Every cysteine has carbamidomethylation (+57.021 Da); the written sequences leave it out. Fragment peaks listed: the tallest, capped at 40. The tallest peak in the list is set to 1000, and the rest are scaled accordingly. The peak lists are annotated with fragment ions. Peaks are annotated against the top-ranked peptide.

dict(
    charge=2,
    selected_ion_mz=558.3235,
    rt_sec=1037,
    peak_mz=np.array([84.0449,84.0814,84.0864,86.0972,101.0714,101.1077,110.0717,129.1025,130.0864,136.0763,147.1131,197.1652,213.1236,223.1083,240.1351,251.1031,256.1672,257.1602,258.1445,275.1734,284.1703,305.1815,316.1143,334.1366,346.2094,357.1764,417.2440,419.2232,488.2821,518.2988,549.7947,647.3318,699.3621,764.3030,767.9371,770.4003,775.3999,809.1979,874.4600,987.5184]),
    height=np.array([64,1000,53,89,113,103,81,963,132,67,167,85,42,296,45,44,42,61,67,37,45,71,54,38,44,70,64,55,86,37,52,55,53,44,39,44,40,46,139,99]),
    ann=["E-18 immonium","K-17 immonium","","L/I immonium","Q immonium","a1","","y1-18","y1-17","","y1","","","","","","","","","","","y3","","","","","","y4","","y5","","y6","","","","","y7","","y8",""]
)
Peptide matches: {"KIVQEVNSAK": "99%"}
Modifications: none
Calculated mass: 1114.6346 Da
Mass error: -1.9 ppm
Backbone bonds with an ion: 7 of 9
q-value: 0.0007
Measured neutral mass: 1114.632 Da
Residues the ladder does not order: K1-I2, S8-A9

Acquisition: Enzymatic digestion was performed using trypsin. Fragmentation was carried out by HCD, with Q Exactive as the instrument.